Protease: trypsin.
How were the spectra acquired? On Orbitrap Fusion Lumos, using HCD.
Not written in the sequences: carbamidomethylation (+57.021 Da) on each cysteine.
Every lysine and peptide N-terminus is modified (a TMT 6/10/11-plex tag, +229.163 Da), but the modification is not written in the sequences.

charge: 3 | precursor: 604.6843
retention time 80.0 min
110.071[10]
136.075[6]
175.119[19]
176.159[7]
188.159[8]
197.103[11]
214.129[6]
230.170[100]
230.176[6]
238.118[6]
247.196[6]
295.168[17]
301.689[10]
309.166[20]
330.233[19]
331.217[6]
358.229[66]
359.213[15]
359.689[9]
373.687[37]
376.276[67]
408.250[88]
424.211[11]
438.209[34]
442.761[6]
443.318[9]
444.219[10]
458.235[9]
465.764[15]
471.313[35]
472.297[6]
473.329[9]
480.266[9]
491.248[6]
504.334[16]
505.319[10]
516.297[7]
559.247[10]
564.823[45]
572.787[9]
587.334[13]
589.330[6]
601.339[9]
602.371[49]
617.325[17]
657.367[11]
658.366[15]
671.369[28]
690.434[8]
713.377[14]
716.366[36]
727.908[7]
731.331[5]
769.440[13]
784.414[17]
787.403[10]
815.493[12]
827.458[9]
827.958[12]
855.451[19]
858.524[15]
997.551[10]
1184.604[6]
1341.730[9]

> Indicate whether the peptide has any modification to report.
Yes. Reportable: deamidation on N8.

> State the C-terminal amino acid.
That is lysine (K).

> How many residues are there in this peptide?
A total of 13 residues.

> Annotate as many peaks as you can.
  376.276 y1+ +K
  505.319 y2+ +E
  602.371 y3+ +P
  301.689 y3++
  815.493 y5+ +GR
  408.250 y5++
  465.764 y6++ +N(deam)
  1341.730 y11+
  671.369 y11++
  727.908 y12++ +L
  358.229 b1+ +Q
  471.313 b2+ +L
  769.440 b6+
  997.551 b8+ +LN(deam)
  330.233 a1+
  443.318 a2+
  230.170 intact tag

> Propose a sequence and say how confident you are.
QLPSGGLN(deam)GRPEK
Confidence in the match: almost certain

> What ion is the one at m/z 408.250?
The annotation at m/z 408.250 is y5++, which stands for the last 5 residues (GRPEK), charge 2+.

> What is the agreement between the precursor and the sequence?
theoretical_mz=604.6842; error=+0.2 ppm.

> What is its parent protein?
Geranylgeranyl transferase type-2 subunit beta (A0A8D1U479), residues 223 to 235 (other genes whose proteins hold it: 6).